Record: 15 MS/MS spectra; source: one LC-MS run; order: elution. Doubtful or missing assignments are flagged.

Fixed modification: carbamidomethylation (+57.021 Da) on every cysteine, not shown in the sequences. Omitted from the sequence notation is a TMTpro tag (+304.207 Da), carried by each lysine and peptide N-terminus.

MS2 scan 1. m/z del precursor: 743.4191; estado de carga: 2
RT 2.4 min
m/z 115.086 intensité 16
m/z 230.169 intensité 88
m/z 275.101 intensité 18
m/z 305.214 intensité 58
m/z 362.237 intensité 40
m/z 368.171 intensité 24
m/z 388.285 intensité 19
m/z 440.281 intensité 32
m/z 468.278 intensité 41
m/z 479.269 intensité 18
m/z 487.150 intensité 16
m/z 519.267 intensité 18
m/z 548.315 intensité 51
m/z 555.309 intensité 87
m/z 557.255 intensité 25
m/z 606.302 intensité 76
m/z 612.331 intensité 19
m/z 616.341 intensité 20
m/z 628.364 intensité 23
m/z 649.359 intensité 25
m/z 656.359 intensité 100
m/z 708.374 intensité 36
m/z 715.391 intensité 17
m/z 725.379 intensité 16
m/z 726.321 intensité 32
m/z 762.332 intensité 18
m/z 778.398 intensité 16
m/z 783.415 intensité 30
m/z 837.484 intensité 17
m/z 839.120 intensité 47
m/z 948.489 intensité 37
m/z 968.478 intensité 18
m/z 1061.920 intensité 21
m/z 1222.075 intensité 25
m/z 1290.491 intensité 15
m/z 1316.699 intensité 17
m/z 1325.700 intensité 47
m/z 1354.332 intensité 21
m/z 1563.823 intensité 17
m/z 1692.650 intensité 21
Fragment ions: y6 837.484 | b1 +G 362.237 | b2 +W 548.315 | b3 +T 649.359 | b7 948.489 | tag ion 305.214
Assignment: GWTGQGGSK
Probability: 50%

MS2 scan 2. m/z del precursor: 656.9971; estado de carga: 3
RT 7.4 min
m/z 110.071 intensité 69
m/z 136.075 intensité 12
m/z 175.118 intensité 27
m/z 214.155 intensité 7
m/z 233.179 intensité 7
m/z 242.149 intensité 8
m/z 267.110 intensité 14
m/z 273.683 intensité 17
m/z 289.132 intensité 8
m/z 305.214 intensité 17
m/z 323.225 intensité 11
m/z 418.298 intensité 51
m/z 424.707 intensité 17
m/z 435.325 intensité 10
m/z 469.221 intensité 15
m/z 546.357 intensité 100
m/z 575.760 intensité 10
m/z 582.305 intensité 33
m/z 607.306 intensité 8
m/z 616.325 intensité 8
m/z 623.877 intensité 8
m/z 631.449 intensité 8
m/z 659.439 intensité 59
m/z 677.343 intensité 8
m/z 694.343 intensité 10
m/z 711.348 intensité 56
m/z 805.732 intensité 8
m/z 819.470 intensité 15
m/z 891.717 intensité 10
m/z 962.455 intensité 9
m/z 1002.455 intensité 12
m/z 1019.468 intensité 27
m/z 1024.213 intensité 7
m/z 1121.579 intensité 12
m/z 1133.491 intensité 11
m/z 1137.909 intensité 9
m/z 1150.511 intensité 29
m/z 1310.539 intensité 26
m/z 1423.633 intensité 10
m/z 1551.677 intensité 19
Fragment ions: y1 +R 175.118 | y3 +YM 469.221 | y4 +L 582.305 | y5 +E 711.348 | y6^2 +H 424.707 | y7 +N 962.455 | y8 +G 1019.468 | y9 +M 1150.511 | y9^2 575.760 | y10 +C 1310.539 | y11 +L 1423.633 | y12 +Q 1551.677 | b1 +L 418.298 | b2 +Q 546.357 | b3 +L 659.439 | b4 +C 819.470 | b7 +MGN 1121.579 | b9^2 +HE 694.343 | y2-NH3 289.132 | y9-NH3 1133.491 | a3 631.449 | int. QL-CO 214.155 | int. QL 242.149 | int. HE 267.110 | imm H 110.071 | imm Y 136.075 | tag ion 305.214
Assignment: LQLCMGNHELYMR
Probability: 99%

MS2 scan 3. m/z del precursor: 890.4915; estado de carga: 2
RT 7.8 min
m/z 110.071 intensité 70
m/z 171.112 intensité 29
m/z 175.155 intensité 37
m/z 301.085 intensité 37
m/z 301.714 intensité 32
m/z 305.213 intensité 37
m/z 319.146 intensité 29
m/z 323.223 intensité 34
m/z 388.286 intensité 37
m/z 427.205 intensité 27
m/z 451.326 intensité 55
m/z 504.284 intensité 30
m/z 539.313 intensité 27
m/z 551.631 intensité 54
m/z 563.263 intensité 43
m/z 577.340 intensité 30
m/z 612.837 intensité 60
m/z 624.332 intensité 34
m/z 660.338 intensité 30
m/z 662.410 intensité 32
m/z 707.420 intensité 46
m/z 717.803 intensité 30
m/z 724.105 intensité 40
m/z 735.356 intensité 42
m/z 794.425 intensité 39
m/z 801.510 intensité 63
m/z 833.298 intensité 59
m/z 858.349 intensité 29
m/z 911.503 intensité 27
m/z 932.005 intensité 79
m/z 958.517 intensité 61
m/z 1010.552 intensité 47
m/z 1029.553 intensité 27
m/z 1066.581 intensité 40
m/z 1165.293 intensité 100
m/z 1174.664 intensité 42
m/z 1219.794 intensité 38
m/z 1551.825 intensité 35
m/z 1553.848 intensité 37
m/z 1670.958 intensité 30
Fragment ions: y1 +K 451.326 | b4 707.420 | b7-H2O 1010.552 | tag ion 305.213
Assignment: TTSLYSAWDK
Probability: 45%

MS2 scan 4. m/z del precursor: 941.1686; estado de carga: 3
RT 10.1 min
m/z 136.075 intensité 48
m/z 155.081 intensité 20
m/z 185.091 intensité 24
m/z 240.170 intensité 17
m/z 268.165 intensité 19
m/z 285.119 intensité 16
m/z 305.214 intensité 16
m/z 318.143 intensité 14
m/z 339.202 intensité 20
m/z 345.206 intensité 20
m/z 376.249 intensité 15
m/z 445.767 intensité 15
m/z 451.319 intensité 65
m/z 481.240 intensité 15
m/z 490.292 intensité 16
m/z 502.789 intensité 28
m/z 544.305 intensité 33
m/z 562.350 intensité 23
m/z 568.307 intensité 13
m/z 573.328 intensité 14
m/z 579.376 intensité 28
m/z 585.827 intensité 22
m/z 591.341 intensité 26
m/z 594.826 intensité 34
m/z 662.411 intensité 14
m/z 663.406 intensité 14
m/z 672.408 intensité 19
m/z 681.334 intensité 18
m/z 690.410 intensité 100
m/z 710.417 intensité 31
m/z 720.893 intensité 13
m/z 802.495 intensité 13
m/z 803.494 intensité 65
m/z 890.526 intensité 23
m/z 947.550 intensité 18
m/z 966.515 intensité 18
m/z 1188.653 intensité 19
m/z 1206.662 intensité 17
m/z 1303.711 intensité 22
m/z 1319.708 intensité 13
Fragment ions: y1 +K 451.319 | y2 +Q 579.376 | y3 +M 710.417 | b1 +A 376.249 | b2 +N 490.292 | b3 +T 591.341 | b4 +V 690.410 | b5 +L 803.494 | b6 +S 890.526 | b7 +G 947.550 | y2-NH3 562.350 | b3-H2O 573.328 | a4 662.411 | imm Y 136.075 | tag ion 305.214
Assignment: ANTVLSGGSTMYP[+15.9949]GIADRMQK
Probability: 60%
Could also be: ANTVLSGGSTM[+15.9949]YPGIADRMQK [35%]
Positional isomers that this scan does not fully resolve.

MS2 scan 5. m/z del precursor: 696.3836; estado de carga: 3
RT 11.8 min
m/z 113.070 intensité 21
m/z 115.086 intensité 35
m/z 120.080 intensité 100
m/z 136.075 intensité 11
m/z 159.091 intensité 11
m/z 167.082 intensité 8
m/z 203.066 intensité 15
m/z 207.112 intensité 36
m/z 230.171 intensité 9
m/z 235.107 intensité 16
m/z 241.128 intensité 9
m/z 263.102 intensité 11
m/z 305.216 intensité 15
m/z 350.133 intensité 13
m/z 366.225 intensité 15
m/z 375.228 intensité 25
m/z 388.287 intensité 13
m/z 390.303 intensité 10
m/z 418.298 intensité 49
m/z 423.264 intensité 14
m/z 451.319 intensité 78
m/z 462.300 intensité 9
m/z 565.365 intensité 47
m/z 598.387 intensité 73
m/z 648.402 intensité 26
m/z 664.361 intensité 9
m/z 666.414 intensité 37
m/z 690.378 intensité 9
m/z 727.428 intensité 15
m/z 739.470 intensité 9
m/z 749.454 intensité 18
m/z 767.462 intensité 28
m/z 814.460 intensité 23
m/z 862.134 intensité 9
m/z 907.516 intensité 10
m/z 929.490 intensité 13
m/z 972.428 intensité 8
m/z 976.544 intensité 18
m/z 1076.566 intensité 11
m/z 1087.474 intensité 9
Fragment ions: y1 +K 451.319 | y2 +F 598.387 | y3 +E 727.428 | y4 +S 814.460 | y5 +D 929.490 | y6 +F 1076.566 | b1 +L 418.298 | b2 +F 565.365 | b3 +T 666.414 | b4 +T 767.462 | b3-H2O 648.402 | b4-H2O 749.454 | a1 390.303 | a4 739.470 | prec-NH3^3 690.378 | int. DS 203.066 | int. SF-CO 207.112 | int. SF 235.107 | int. FD 263.102 | int. SFD 350.133 | imm F 120.080 | tag ion 305.216
Assignment: LFTTRSFDSEFK as its M+1 isotope
Probability: 90%

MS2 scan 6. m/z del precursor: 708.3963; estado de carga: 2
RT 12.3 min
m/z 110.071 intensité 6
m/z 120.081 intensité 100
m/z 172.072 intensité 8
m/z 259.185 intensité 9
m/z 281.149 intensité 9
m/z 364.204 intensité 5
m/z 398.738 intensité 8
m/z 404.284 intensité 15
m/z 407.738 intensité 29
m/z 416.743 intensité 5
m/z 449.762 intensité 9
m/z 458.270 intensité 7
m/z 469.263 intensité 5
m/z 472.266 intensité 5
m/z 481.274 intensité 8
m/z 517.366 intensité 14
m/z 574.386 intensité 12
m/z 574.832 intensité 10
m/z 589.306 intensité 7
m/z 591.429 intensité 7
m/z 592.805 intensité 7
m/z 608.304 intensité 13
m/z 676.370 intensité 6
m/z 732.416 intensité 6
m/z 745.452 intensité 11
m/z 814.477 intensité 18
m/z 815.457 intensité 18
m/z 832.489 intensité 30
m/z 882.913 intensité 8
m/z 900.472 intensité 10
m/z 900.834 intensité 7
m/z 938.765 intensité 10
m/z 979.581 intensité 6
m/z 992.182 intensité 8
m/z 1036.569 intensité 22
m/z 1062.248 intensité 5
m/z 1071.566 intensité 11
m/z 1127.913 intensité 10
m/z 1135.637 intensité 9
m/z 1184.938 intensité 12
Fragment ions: y2 +VY 281.149 | b1 +V 404.284 | b2 +I 517.366 | b3 +G 574.386 | b5 +NG 745.452 | b6 +S 832.489 | b8 +FG 1036.569 | b9 +V 1135.637 | b6-H2O 814.477 | b6-NH3 815.457 | int. GN 172.072 | imm F 120.081
Assignment: VIGNGSFGVVY
Probability: 99%

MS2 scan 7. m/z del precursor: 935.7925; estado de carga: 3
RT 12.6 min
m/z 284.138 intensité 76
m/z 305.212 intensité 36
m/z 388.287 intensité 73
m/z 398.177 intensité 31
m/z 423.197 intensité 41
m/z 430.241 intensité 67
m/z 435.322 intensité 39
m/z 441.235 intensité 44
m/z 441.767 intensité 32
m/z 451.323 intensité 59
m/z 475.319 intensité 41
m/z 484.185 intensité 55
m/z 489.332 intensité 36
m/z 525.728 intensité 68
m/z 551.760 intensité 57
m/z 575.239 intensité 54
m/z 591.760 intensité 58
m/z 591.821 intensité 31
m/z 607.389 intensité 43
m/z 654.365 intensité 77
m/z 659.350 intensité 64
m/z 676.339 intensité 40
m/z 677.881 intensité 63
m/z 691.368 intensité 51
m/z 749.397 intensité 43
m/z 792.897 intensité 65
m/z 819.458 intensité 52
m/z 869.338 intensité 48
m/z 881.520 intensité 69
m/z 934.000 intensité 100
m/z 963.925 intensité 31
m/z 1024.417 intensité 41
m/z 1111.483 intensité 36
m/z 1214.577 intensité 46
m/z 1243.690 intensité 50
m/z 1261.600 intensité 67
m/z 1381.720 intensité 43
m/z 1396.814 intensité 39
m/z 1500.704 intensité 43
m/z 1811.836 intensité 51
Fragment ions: y1 +K 451.323 | y4 +PWF 881.520 | y9 1381.720 | y9^2 691.368 | b4 749.397 | tag ion 305.212
Assignment: SGWNGDNM[+15.9949]LEPSANMPWFK
Probability: 60%

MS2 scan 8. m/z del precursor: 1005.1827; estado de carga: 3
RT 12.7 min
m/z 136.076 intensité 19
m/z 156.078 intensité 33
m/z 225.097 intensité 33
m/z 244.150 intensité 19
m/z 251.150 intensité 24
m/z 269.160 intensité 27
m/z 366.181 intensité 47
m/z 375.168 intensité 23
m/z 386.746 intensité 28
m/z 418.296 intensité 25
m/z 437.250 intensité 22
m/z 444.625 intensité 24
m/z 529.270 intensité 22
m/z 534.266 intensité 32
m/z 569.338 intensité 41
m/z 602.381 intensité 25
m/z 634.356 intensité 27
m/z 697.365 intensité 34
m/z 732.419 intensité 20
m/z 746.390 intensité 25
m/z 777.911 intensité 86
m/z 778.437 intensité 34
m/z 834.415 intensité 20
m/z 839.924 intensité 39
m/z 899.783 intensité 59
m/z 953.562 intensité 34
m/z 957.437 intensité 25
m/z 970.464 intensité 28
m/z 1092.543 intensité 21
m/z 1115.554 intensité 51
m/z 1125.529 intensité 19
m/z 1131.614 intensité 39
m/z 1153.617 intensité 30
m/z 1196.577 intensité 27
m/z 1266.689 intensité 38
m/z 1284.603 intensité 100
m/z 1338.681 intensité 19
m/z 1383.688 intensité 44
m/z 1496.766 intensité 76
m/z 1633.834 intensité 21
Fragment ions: no assignments
Assignment: no reliable match

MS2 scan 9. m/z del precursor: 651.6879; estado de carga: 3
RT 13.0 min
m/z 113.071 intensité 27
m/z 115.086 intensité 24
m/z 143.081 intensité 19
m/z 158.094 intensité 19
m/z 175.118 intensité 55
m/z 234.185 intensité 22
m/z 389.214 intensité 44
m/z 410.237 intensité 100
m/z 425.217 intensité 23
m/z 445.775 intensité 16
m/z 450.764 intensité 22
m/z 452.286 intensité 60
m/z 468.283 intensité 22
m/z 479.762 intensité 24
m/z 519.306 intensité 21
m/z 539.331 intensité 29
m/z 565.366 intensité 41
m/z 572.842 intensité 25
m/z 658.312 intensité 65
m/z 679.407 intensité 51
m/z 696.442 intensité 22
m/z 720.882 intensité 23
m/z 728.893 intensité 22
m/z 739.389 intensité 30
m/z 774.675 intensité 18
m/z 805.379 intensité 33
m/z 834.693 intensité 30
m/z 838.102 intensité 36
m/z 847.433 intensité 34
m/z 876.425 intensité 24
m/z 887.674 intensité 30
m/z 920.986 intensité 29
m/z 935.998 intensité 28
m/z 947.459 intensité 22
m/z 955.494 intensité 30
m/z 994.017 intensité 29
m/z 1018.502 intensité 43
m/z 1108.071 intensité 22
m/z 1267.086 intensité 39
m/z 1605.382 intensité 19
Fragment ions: y1 +R 175.118 | y3 +VD 389.214 | y6 +PGD 658.312 | y7 +F 805.379 | y8 +A 876.425 | y9 +A 947.459 | y10 +A 1018.502 | b1 +F 452.286 | b2 +L 565.366 | b5^2 +N[+0.9840]RV 468.283 | b7^2 +AA 539.331 | y1-NH3 158.094 | b4-NH3^2 410.237 | int. AA-CO 115.086 | int. AA 143.081
Assignment: FLN[+0.9840]RVAAAFPGDVDR
Probability: 90%

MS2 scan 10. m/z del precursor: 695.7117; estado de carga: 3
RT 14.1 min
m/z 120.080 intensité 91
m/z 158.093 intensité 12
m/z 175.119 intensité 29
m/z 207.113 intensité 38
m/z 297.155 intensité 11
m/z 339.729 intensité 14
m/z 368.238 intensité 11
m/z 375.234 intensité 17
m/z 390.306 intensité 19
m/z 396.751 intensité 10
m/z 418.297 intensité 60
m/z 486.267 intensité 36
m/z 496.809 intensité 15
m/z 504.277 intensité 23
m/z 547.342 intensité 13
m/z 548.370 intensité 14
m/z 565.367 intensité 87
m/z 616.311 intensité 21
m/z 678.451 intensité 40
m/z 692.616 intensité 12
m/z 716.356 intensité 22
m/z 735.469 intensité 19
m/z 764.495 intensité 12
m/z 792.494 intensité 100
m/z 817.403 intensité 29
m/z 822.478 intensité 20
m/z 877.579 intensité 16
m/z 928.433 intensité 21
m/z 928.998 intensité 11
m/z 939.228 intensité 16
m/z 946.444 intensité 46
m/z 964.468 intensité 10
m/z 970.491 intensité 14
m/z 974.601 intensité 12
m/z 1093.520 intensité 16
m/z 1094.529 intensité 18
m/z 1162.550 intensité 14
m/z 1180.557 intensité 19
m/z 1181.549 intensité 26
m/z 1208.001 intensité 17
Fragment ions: no assignments
Assignment: unknown

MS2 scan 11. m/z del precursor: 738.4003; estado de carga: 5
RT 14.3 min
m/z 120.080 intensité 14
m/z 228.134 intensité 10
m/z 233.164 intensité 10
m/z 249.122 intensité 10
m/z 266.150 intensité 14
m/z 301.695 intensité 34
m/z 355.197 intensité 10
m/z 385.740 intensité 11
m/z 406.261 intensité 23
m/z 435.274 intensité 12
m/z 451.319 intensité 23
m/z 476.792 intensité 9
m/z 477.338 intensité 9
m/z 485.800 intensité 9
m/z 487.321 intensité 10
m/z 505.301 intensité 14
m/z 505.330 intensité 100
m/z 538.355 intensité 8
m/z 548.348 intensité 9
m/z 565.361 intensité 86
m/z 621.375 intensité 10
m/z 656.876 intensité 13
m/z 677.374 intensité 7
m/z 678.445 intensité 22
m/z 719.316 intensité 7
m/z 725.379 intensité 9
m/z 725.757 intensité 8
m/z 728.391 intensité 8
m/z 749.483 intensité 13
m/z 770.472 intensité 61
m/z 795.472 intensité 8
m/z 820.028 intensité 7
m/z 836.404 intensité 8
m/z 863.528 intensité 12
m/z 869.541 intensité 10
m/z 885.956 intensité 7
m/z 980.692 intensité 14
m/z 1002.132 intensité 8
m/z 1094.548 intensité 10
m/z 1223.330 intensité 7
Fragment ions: y1 +K 451.319 | y2 +N 565.361 | y3 +I 678.445 | y4 +A 749.483 | y5 +N 863.528 | y13^2 885.956 | b1 +T 406.261 | b2 +V 505.330 | b5 +PPA 770.472 | b6 +V 869.541 | b2-H2O 487.321 | a2 477.338 | int. IN 228.134 | int. TF 249.122 | int. PPA 266.150 | imm F 120.080
Assignment: TVPPAVTGITFLSGGQSEEEASINLNAINK and a sodium ion in place of a proton (+21.982 Da), position not fixed by the fragments
Probability: 40%

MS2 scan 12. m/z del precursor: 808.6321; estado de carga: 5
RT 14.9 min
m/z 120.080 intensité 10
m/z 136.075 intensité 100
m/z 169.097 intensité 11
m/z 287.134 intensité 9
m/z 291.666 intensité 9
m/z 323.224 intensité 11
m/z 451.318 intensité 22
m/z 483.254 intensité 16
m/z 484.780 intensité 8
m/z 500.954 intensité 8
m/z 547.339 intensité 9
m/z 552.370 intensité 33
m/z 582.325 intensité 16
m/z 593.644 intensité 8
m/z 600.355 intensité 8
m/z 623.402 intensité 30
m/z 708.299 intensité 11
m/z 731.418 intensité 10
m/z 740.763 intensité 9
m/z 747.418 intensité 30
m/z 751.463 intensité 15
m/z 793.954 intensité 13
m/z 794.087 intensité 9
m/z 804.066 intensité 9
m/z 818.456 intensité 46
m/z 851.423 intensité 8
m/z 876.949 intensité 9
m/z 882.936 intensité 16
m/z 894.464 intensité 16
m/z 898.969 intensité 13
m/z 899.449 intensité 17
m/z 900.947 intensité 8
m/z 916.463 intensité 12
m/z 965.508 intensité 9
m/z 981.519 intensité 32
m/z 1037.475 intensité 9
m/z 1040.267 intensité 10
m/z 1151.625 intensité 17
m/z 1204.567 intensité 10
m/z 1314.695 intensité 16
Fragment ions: y1 +K 451.318 | y2 +T 552.370 | y3 +A 623.402 | y4 +Q 751.463 | y14^2 965.508 | b2 +EI 547.339 | b4 +AE 747.418 | b5 +A 818.456 | b6 +Y 981.519 | b8 +LG 1151.625 | b9 +Y 1314.695 | int. PA 169.097 | int. TNA 287.134 | int. PVTNA 483.254 | int. PVTNAV 582.325 | imm F 120.080 | imm Y 136.075
Assignment: EIAEAYLGYPVTNAVITVPAYFN[+0.9840]DSQRQATK
Probability: 55%
Could also be: EIAEAYLGYPVTNAVITVPAYFNDSQ[+0.9840]RQATK [20%]; EIAEAYLGYPVTNAVITVPAYFNDSQRQ[+0.9840]ATK [10%]

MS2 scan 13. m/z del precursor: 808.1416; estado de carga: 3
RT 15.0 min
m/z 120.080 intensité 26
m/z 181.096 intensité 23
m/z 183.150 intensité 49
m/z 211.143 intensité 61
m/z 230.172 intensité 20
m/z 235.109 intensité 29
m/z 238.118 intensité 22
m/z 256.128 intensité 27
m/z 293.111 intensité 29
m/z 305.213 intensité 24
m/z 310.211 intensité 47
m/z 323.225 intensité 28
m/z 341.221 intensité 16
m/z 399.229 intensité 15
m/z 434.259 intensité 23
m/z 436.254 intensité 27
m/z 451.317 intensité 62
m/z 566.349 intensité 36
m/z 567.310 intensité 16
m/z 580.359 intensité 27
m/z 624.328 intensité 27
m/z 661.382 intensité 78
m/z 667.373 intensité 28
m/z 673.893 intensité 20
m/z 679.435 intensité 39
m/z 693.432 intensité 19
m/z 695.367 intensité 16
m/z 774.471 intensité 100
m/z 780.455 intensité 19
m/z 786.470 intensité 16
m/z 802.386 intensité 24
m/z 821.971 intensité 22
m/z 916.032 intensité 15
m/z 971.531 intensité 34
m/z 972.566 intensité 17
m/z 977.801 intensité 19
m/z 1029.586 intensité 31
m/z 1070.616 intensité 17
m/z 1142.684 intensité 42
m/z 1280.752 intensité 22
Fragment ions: y1 +K 451.317 | y2 +D 566.349 | y3 +L 679.435 | y5 +YE 971.531 | y6 +V 1070.616 | y8 +PI 1280.752 | b1 +E 434.259 | b3 +LN 661.382 | b4 +L 774.471 | b6 +PT 972.566 | b7 +G 1029.586 | b8 +I 1142.684 | int. LP-CO 183.150 | int. LP 211.143 | int. PTG-H2O 238.118 | int. PTG 256.128 | int. PIV 310.211 | int. LNL 341.221 | tag ion 305.213
Assignment: ELNLPTGIPIVYELDK
Probability: 99%

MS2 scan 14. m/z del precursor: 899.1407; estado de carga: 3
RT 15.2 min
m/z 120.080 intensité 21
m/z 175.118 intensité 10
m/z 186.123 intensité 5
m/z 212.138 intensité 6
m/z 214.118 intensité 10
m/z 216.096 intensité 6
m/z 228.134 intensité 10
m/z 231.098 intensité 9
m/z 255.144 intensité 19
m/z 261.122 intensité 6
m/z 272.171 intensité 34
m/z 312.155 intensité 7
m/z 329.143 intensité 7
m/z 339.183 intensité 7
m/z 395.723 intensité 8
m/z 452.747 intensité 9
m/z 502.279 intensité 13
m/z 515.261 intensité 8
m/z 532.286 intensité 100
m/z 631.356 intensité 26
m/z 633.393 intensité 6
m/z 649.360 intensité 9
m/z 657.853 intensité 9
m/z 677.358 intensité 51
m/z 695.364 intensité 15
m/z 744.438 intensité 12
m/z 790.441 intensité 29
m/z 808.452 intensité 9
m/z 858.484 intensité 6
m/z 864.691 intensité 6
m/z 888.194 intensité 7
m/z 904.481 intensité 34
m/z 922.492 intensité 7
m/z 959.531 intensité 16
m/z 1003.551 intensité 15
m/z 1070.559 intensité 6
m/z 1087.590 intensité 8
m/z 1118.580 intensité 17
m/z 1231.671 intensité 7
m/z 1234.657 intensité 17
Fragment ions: no assignments
Assignment: none found

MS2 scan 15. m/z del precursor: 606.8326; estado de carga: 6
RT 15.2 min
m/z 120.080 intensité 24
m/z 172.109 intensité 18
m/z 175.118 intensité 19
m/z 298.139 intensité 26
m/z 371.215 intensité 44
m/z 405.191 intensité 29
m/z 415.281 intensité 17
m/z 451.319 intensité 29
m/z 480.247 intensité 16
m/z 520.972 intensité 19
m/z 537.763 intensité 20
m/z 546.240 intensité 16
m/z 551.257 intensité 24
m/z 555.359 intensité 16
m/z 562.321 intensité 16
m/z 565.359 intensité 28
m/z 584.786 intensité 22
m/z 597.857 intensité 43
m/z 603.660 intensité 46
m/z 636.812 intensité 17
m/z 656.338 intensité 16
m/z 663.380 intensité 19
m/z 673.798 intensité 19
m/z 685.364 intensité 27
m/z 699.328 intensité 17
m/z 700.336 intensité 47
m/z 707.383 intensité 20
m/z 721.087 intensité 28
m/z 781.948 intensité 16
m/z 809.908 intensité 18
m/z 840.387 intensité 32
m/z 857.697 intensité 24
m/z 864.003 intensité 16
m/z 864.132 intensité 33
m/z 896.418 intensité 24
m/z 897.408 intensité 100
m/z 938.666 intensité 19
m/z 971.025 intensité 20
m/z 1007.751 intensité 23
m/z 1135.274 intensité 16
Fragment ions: y1 +K 451.319 | y2 +N 565.359 | b2 +HL 555.359 | b4^2 +EG 371.215 | b6^2 +MS 480.247 | b7^2 +D 537.763 | prec-NH3^6 603.660
Assignment: HLEGMSDQAIMELNLPTGIPIVYELNK as its M+2 isotope
Probability: 60%

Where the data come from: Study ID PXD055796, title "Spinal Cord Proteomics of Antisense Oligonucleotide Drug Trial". Source organism: Homo sapiens. Recorded for this sample: run type: fraction series; material: spinal cord tissue; extract: high-pH reversed-phase peptide fraction; fraction: 06. The digest was prepared with trypsin. Mass spectrometer Orbitrap Astral, fragmentation HCD.